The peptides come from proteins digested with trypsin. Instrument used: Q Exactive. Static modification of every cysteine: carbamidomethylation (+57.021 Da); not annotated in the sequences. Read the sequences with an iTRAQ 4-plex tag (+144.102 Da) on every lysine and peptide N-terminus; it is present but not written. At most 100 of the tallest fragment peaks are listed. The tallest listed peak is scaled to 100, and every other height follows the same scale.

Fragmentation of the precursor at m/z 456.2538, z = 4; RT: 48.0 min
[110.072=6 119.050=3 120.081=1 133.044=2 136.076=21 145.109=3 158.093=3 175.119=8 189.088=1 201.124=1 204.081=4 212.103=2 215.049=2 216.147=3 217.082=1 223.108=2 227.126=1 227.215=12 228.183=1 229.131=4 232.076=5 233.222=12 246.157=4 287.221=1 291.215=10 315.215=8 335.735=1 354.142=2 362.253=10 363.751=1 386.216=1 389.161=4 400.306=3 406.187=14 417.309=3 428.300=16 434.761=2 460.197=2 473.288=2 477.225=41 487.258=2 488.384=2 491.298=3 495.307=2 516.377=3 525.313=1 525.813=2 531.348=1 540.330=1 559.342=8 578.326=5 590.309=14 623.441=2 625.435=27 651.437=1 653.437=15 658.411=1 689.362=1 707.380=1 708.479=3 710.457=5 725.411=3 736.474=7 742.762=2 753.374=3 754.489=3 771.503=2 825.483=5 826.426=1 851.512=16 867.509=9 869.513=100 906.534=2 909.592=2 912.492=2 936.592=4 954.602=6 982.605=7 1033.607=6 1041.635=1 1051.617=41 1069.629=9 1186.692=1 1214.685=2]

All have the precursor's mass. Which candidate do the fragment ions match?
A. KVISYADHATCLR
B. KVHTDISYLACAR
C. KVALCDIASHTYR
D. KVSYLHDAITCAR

Answer B: KVHTDISYLACAR. Matching b and y ions: 3 for A, 13 for B, 3 for C and 5 for D.

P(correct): 99%
Fragment assignments:
869.513 → b5
477.225 → y4
1051.617 → b7-H2O
625.435 → a3
136.076 → Imm-Y
653.437 → b3
590.309 → y5
406.187 → y3
1069.629 → b7
175.119 → y1
736.474 → b4-H2O
982.605 → b6
954.602 → a6
110.072 → Imm-H
232.076 → internal AC
389.161 → y3-NH3
246.157 → y2
204.081 → internal AC-CO
229.131 → y2-NH3
754.489 → b4
516.377 → b2
158.093 → y1-NH3
145.109 → cleaved tag
417.309 → b1
753.374 → y6
460.197 → y4-NH3
488.384 → a2
1214.685 → b8-H2O
354.142 → internal HTD
133.044 → Imm-C(cam)
1041.635 → a7
217.082 → internal TD
189.088 → internal TD-CO
201.124 → internal IS
Likely co-fragmented peptide: AVLMVESEAK, charge 3, m/z 455.59; its peaks: y1 291.215, b2 315.215, y2 362.253, b3 428.300, y3 491.298, b4 559.342, y4 578.326, b5 658.411